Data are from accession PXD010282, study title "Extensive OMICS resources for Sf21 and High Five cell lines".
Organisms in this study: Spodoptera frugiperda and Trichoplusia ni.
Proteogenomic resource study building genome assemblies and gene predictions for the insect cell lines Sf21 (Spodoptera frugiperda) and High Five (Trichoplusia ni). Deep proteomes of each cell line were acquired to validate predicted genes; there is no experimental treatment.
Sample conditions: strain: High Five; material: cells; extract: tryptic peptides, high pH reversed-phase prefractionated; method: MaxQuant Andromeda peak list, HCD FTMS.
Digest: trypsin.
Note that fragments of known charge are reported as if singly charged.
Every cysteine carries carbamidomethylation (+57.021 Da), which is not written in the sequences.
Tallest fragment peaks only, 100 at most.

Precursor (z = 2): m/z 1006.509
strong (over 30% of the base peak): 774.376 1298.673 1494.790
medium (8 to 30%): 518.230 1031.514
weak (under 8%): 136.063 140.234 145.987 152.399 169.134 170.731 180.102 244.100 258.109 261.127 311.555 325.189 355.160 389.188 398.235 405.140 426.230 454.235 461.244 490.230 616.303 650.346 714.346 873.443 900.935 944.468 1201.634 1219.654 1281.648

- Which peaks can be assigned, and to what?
  y4: 461.244
y7: 774.376
y8: 873.443
y9: 944.468
y10: 1031.514
y12: 1201.634
y13: 1298.673
y15: 1494.790
b2: 261.127
b3: 389.188
b4: 518.230
b6: 714.346
y13-NH3: 1281.648
b3-CH4SO: 325.189
a4: 490.230
int. QE: 258.109
int. QEP: 355.160

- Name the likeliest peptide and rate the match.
  LM(+15.99)QEPVPGISAVPSETNAR (99%)

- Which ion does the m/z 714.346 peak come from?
  m/z 714.346 is assigned as b6, that is, the first 6 residues (LMQEPV), charge 1+.